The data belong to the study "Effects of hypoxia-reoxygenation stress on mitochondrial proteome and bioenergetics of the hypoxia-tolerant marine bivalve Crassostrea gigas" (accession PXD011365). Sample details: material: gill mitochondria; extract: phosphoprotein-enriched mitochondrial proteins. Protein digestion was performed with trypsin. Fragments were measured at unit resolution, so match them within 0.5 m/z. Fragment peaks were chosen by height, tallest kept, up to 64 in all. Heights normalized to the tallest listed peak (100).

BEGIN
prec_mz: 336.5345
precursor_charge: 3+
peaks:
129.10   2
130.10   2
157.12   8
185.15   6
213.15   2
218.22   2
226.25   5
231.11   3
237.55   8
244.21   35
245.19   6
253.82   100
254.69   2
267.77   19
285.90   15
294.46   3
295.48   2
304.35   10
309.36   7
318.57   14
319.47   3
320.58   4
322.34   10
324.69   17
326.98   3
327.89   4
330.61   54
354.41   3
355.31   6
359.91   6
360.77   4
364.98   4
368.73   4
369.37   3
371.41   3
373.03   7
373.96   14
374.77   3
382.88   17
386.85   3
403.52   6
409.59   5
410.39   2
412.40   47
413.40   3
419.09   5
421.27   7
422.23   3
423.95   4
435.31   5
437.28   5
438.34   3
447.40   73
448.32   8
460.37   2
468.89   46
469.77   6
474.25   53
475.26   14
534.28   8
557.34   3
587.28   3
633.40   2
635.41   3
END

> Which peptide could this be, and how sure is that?
#1 AIHVITEPK, probability 0.99

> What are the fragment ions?
244.21  y2
474.25  y4
237.55  y4++
587.28  y5
412.40  y7++
468.89  y8++
185.15  b2
322.34  b3
421.27  b4
534.28  b5
267.77  b5++
635.41  b6
318.57  b6++
382.88  b7++
373.96  b7-H2O++
157.12  a2
330.61  parent-H2O+++
475.26  y4 M+1

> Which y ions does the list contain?
y2, y4, y5, y7 and y8.

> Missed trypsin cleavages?
Zero missed sites.

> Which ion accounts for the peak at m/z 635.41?
m/z 635.41 is assigned as b6, that is, the first 6 residues (AIHVIT), charge 1+.